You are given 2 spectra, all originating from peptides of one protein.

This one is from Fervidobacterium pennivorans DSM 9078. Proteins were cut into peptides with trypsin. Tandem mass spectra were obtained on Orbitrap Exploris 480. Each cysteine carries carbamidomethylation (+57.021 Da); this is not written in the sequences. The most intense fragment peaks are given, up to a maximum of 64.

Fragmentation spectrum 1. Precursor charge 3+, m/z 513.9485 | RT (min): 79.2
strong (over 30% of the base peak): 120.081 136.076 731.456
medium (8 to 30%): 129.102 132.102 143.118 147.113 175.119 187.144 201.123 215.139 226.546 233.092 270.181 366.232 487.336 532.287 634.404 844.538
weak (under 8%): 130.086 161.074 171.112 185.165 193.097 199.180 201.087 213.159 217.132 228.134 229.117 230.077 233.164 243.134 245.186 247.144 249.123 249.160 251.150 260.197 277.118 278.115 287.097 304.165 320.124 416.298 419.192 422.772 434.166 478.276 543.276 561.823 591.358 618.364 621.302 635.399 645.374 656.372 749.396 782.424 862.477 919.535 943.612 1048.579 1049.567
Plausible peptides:
#1 YNDGFVLPFAIKR (confident, 99%)
Labelled peaks: y1 175.119, y3 416.298, y4 487.336, y5 634.404, y6 731.456, y6++ 366.232, y7 844.538, y7++ 422.772, y8 943.612, b2 278.115, int VL-CO 185.165, int VL 213.159, int ND 230.077, int FV 247.144, int NDG 287.097, int GFV 304.165, int DGF 320.124, int DGFV 419.192, int NDGF 434.166, F immonium 120.081, Y immonium 136.076

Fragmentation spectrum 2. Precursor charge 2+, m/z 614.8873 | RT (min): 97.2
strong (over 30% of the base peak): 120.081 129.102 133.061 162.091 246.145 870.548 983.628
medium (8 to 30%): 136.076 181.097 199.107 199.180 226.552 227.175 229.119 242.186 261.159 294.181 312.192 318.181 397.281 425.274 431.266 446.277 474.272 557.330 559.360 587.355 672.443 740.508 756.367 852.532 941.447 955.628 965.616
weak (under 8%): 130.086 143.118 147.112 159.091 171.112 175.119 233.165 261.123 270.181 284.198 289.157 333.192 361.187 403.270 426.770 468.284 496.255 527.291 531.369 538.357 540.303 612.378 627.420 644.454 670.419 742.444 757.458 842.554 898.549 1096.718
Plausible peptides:
#1 IKFGILPTLLN (confident, 99%)
Labelled peaks: y1 133.061, y2 246.145, y5 557.330, y6 670.419, b2 242.186, b4 446.277, b5 559.360, b6 672.443, b8 870.548, b9 983.628, b10 1096.718, y2-NH3 229.119, y5-NH3 540.303, b8-H2O 852.532, b8-H2O++ 426.770, b9-H2O 965.616, a5 531.369, a6 644.454, a8 842.554, a9 955.628, int GI-CO 143.118, int GI 171.112, int PT-H2O 181.097, int PT 199.107, int IL-CO 199.180, int IL 227.175, int GIL 284.198, int LPT-H2O 294.181, int LPT 312.192, int FGI 318.181, int KFG 333.192, int ILPT 425.274, int FGIL 431.266, F immonium 120.081

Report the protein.
Galactokinase (Ferpe_0844, H9UBR7).

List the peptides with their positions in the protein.
YNDGFVLPFAIKR (23-35), IKFGILPTLLN (335-345).

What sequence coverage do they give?
The peptides include 24 of the 356 residues of the protein (7%).